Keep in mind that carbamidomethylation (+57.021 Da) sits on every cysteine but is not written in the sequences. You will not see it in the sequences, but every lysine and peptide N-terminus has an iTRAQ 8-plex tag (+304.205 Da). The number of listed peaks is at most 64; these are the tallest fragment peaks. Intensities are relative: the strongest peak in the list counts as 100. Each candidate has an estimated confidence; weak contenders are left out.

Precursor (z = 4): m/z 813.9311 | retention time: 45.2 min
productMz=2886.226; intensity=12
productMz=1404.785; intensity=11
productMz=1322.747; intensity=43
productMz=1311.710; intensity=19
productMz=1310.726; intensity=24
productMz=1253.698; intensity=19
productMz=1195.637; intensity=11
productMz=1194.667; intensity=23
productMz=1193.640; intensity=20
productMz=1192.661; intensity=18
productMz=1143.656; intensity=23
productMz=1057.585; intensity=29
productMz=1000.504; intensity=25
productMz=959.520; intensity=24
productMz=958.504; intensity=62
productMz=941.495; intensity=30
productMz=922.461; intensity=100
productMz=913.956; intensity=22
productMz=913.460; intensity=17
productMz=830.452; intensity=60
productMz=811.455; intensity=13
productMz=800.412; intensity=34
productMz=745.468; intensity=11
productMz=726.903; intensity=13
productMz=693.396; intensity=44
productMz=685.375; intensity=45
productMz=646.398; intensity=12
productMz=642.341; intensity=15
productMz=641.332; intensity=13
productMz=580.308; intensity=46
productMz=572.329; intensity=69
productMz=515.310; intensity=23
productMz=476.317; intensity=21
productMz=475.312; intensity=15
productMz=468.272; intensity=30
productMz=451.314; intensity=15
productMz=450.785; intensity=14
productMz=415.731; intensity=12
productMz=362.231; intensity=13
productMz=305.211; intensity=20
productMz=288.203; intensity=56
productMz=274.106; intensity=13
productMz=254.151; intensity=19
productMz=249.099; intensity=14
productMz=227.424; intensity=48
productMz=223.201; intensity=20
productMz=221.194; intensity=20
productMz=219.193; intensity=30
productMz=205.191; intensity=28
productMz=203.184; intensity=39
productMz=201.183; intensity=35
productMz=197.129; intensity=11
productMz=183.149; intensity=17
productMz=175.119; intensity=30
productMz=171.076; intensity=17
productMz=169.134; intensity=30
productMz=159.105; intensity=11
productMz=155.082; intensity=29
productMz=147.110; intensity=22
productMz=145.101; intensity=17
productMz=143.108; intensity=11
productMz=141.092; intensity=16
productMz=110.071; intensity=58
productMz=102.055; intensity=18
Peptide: YKENPETEEDVGPVVQHIYELR
Chance of being right: 99%
Modified residues: only the fixed ones; Theoretical neutral mass: 3251.6924 Da; Mass error: +0.9 ppm; Matched intensity: 60%; Bonds covered: 16 of 21; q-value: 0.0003
Fragment matches: 102.06 -> E immonium | 110.07 -> H immonium | 155.08 -> int GP | 169.13 -> int PV-CO | 175.12 -> y1+ | 197.13 -> int PV | 254.15 -> int VGP | 288.20 -> y2+ | 305.21 -> intact tag | 415.73 -> y6++ | 450.79 -> b2++ | 468.27 -> b1+ | 515.31 -> b3++ | 572.33 -> b4++ | 580.31 -> y4+ | 685.38 -> b6++ | 693.40 -> y5+ | 726.90 -> b7-H2O++ | 800.41 -> b8++ | 830.45 -> y6+ | 913.46 -> b10-H2O++ | 913.96 -> b10-NH3++ | 922.46 -> b10++ | 941.50 -> y7-NH3+ | 958.50 -> y7+ | 1000.50 -> b12++ | 1057.59 -> y8+ | 1143.66 -> b4+ | 1253.70 -> y10+ | 1310.73 -> y11+

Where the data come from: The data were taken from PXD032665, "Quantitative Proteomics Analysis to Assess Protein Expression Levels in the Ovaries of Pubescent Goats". This sample is of Capra hircus origin. Conditions of this sample: strain: Anhui white goat; material: ovary; itraq mix: prepubertal and pubertal ovaries. The peptides come from proteins digested with trypsin. For these measurements the instrument was Q Exactive HF.